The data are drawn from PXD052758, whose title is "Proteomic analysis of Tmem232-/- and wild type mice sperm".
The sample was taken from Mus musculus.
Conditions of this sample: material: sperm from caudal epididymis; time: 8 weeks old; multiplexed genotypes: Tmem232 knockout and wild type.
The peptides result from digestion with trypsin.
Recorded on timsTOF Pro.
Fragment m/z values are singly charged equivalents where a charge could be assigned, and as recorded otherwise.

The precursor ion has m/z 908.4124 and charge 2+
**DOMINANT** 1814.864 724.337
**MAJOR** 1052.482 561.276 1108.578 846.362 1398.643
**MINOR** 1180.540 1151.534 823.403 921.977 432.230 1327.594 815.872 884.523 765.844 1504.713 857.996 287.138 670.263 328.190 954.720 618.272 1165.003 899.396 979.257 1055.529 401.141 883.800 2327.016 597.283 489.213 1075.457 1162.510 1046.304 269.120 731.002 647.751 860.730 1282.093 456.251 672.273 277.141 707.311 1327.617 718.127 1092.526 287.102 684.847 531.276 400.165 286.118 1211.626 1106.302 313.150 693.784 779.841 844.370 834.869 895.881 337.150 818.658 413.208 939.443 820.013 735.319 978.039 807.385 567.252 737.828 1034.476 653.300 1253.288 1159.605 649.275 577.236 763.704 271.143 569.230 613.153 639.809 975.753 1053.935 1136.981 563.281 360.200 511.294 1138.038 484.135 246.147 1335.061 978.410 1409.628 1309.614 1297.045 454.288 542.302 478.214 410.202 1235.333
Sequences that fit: {"ANTMAFQNDVYEWAR": "99%"}
Modified residues: none
Monoisotopic mass: 1814.8046 Da
Mass error: +3.1 ppm
Intensity explained: 29%
Backbone bonds with an ion: 10 of 14
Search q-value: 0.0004
Residues whose order the peaks leave open: A1-N2, N8-D9, W13-R15
Labelled peaks: 724.337 [y5], 1052.482 [y8], 561.276 [y4], 1398.643 [y11], 1180.540 [y9], 823.403 [y6], 432.230 [y3], 815.872 [y13++], 287.138 [b3], 618.272 [b6-H2O], 899.396 [prec-H2O++], 401.141 [b4-NH3], 489.213 [b5], 1075.457 [b10-NH3], 1162.510 [y9-H2O], 269.120 [b3-H2O], 707.311 [y5-NH3], 1327.617 [y10], 400.165 [b4-H2O], 1034.476 [y8-H2O], 1309.614 [y10-H2O], 478.214 [internal-MAFQ]